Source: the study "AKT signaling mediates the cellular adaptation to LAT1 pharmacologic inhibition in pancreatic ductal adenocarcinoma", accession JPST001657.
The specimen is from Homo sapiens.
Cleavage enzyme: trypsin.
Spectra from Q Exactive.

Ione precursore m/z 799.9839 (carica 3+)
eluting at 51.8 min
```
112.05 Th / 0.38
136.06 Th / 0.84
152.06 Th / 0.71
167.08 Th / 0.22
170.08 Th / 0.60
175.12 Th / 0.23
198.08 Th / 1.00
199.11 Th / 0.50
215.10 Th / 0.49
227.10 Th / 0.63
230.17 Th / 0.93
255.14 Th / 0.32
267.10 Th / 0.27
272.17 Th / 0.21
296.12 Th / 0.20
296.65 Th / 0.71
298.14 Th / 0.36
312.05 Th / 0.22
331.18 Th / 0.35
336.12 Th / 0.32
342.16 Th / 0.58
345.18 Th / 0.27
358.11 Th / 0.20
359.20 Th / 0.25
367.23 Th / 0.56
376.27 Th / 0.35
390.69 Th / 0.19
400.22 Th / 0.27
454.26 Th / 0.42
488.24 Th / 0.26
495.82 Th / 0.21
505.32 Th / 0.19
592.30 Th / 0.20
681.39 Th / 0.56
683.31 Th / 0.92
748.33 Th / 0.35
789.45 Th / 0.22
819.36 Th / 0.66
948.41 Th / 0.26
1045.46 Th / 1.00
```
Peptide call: [TMT6plex]-HSC[Carbamidomethyl]S[Phospho]PMGDGDPEAMEESPR (prob. 98%)
Modified residues: a TMT 6/10/11-plex tag on the N-terminus, carbamidomethylation on C3 and phosphorylation on S4
Elemental formula: C89[13C]4H146N26[15N]O39PS3
Intensity explained: 43%
Cleavages seen: 10 of 18
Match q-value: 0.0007
From protein: Ubiquitin carboxyl-terminal hydrolase 36 (USP36, Q9P275)
Residues: 936-954
Observed mass: 2396.930 Da
Residues whose order the peaks leave open: C3-D10, M14-E15
Fragment assignments:
- 1045.46: y9+
- 230.17: whole tag
- 683.31: b4-H3PO4+
- 819.36: y7+
- 342.16: b4-H3PO4++
- 367.23: b1+
- 454.26: b2+
- 298.14: int PEA
- 748.33: y6+
- 255.14: y2-NH3+
- 948.41: y8+
- 488.24: y4+
- 359.20: y3+
- 175.12: y1+
- 272.17: y2+
- 390.69: b5-H3PO4++